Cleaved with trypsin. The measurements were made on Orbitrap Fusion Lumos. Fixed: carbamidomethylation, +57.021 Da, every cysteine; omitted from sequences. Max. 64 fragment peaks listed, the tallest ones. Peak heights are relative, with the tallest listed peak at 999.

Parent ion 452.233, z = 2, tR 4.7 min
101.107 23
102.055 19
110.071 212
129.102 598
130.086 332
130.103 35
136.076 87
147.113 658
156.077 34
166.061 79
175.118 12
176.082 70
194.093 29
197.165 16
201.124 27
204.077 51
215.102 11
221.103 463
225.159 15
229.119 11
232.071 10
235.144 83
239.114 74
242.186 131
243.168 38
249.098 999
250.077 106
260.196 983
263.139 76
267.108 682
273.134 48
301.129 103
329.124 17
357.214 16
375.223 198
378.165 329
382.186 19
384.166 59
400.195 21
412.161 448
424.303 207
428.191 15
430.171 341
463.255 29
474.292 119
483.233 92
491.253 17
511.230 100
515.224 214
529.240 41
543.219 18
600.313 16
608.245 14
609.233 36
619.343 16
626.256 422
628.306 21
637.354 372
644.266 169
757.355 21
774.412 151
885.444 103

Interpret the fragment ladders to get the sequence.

A precursor at m/z 452.233 with charge 2+ means a neutral mass of 902.451 Da.

y series, C-terminal end first, starting from the mass of water plus a proton (19.018):
y1 147.113: +128.095 = K
y2 260.196: +113.083 = L/I
y3 375.223: +115.027 = D
y4 474.292: +99.069 = V
y5 637.354: +163.062 = Y
y6 774.412: +137.058 = H
Intact peptide (MH+) less the final y ion: 129.05 = E

For the b series, read from the N-terminus and start from a proton (1.007):
b2 267.108: +266.101 = a gap consistent with E + H
b3 430.171: +163.063 = Y
b4 529.240: +99.069 = V
b5 644.266: +115.026 = D
b6 757.355: +113.089 = L/I
Step from the last b ion to MH+ less water: 128.09 = K

Peptide matched to the spectrum: EHYVDLK, computed mass 902.450 Da. Note that the steps do not separate L from I.

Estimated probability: 99%
Peaks accounted for: 101.107 imm(K); 102.055 a1; 110.071 imm(H); 129.102 y1-H2O; 130.086 y1-NH3; 136.076 imm(Y); 147.113 y1; 201.124 int. DL-CO; 215.102 int. VD; 229.119 int. DL; 235.144 int. YV-CO; 239.114 a2; 242.186 y2-H2O; 243.168 y2-NH3; 249.098 b2-H2O; 260.196 y2; 263.139 int. YV; 267.108 b2; 273.134 int. HY-CO; 301.129 int. HY; 357.214 y3-H2O; 375.223 y3; 378.165 int. YVD; 400.195 int. HYV; 412.161 b3-H2O; 430.171 b3; 474.292 y4; 511.230 b4-H2O; 515.224 int. HYVD; 529.240 b4; 619.343 y5-H2O; 626.256 b5-H2O; 637.354 y5; 644.266 b5; 757.355 b6; 774.412 y6